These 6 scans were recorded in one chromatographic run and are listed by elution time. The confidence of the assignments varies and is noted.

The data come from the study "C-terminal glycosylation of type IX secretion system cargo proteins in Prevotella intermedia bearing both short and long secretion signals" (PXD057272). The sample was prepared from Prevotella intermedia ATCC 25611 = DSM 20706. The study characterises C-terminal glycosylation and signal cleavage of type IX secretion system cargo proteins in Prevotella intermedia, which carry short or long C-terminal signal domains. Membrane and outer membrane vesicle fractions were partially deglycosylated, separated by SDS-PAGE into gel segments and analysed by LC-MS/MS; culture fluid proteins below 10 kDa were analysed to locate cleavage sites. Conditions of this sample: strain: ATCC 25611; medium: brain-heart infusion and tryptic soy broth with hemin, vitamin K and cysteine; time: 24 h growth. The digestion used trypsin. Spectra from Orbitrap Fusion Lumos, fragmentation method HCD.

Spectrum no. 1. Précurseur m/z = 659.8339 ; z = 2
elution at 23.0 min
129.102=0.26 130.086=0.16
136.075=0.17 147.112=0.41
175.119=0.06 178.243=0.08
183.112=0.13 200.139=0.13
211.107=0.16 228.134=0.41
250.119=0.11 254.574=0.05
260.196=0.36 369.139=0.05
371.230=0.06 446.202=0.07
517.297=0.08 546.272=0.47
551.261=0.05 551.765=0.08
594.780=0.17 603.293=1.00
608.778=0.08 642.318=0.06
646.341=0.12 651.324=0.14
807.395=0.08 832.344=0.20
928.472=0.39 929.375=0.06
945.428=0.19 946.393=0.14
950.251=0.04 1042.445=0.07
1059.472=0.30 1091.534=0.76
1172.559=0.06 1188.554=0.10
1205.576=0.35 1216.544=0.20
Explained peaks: none
Ranked matches: no confident match
Observed mass: 1317.653 Da

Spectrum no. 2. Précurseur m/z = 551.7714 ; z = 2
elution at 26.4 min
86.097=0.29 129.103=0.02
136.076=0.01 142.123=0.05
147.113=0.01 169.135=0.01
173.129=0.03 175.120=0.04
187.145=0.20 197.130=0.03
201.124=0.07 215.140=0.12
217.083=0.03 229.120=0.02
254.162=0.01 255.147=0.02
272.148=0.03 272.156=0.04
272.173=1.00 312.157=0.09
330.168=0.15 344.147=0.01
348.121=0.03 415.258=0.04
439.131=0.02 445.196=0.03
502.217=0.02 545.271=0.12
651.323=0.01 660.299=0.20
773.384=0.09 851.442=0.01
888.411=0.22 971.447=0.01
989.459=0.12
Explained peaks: none
Ranked matches: no confident match
Observed mass: 1101.528 Da

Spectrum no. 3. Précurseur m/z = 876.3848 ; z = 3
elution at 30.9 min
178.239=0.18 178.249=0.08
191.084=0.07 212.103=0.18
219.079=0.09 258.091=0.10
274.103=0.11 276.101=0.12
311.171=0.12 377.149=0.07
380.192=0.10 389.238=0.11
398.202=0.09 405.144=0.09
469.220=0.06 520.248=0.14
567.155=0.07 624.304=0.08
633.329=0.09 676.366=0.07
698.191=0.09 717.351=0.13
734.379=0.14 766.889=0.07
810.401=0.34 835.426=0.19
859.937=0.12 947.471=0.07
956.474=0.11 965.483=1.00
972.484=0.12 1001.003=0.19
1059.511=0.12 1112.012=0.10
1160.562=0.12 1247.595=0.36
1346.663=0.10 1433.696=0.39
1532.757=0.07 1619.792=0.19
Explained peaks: none
Ranked matches: unidentified
Observed mass: 2626.133 Da

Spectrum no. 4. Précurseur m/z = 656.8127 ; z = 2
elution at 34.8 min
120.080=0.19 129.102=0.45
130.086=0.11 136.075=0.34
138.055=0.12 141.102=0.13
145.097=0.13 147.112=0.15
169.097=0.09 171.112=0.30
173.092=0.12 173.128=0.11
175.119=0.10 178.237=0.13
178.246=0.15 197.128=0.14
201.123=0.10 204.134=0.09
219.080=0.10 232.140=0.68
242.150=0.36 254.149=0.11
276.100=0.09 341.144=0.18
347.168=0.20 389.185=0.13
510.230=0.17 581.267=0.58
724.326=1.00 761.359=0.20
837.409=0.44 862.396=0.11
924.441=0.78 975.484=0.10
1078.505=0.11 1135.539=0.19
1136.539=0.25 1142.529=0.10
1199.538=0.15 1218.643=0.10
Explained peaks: 136.075 imm(Y), 171.112 b(2), 175.119 y(1), 232.140 y(2), 254.149 b(3)-H2O, 347.168 y(3), 510.230 y(4), 581.267 y(5), 1199.538 y(11)
Ranked matches:
* IGTMSLEAYDGR (99%)
Precursor mass error: -1.6 ppm
Share of listed intensity explained: 29%
Bond coverage: 7 of 11
Protein match: Histidine ammonia-lyase (hutH, A0A2A6EE89)
Residues: 222-233
Taxon: Prevotella intermedia
Observed mass: 1311.611 Da

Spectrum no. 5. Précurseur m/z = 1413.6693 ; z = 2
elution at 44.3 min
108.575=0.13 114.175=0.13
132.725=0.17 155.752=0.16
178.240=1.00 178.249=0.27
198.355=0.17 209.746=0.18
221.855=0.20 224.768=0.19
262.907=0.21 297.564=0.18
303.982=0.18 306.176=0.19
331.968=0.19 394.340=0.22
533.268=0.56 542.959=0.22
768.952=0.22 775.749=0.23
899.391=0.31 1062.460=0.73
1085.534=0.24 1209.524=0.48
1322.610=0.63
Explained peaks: 899.391 y(7), 1062.460 y(8), 1209.524 y(9), 1322.610 y(10)
Ranked matches:
* FVNTTEADVNVNTVLFYHNESEQR (60%)
* another sequence or form (40%)
Observed mass: 2825.324 Da

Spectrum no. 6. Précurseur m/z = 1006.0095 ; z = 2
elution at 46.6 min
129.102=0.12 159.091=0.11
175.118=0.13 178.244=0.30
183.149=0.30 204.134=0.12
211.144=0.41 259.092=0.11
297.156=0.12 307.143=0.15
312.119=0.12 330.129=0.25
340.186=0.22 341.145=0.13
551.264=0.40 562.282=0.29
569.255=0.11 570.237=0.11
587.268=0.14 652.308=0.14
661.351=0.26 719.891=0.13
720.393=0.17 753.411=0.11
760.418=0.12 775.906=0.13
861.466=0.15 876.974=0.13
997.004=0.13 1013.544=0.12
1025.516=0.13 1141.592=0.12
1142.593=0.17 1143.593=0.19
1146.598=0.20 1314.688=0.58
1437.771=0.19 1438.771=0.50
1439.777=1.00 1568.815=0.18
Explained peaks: none
Ranked matches: unidentified
Observed mass: 2010.004 Da